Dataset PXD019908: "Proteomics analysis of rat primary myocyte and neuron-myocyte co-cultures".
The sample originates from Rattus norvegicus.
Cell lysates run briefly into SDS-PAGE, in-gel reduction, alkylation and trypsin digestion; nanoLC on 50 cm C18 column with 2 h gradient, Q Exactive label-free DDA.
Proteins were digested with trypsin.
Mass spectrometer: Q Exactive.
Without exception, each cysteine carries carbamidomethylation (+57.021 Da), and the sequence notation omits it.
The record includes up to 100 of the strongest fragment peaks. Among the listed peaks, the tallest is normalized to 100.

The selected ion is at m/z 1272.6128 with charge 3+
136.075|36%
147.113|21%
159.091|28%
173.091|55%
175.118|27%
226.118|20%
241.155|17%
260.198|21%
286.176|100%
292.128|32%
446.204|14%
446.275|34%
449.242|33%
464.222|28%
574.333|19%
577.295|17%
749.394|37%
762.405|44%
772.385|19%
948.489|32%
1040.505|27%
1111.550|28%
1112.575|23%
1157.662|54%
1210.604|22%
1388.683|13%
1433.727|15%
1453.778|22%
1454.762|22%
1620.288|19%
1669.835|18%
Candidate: TAIYQPQTHPQPAPYGHCVTDSGVVYSVGMQWLK (0.90)
PTMs: only the fixed ones
Molecular formula: C172H255N45O50S2
Monoisotopic mass: 3814.8236 Da
Cleavages seen: 15 of 33
Protein match: Fibronectin (Fn1, P04937)
Position in protein: 291-324
Precursor neutral mass: 3814.817 Da
Interpreted peaks:
ion	m/z
y(1)	147.113
y(2)	260.198
y(3)	446.275
y(4)	574.333
y(6)	762.405
y(8)	948.489
y(9)	1111.550
y(13)	1453.778
y(15)	1669.835
y(25)^2	1388.683
y(29)^2	1620.288
b(2)	173.091
b(3)	286.176
b(4)	449.242
b(5)	577.295
b(9)	1040.505
b(13)	1433.727
int. QP	226.118
int. YQ	292.128
int. PQTH	464.222
Y immonium	136.075
W immonium	159.091